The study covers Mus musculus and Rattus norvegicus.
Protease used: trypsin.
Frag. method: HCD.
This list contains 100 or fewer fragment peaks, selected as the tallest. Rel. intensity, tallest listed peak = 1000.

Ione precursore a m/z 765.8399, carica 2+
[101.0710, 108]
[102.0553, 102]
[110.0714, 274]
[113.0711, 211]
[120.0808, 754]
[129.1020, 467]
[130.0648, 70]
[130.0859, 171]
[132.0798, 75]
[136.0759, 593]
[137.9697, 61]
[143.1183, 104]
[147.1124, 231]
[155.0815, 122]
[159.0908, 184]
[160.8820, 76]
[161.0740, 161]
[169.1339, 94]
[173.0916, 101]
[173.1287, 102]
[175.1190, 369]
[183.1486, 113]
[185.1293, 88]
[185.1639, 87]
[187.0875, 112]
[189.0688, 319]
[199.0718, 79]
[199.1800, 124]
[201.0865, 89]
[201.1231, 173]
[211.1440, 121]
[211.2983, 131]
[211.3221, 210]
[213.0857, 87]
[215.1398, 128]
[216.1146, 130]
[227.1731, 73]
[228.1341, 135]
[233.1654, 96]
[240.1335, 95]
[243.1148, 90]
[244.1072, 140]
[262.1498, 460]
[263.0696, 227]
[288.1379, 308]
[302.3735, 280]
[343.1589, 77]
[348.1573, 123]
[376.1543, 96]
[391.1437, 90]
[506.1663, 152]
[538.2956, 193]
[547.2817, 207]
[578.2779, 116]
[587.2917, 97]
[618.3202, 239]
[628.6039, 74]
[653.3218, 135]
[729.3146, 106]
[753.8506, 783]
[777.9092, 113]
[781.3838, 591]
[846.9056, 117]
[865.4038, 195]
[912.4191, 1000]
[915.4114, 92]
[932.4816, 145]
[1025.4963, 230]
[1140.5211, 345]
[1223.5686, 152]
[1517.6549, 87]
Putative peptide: GWM(+15.99)DIMYAAVDSR (confidence 99%)
Mods: oxidation on M3
Chemical formula: C66H99N17O21S2
Monoisotopic mass: 1529.6643 Da
Order not fixed by the main ion series: G1-W2, A9-D11
Peak assignments: y1 at 175.1190 | y2 at 262.1498 | y5 at 547.2817 | y6 at 618.3202 | y7 at 781.3838 | y8 at 912.4191 | y9 at 1025.4963 | y10 at 1140.5211 | b2 at 244.1072 | b3 at 391.1437 | b4 at 506.1663 | y11-CH4SO at 1223.5686 | a2 at 216.1146 | int(M(+15.99)DI) at 376.1543 | immonium Y at 136.0759 | immonium W at 159.0908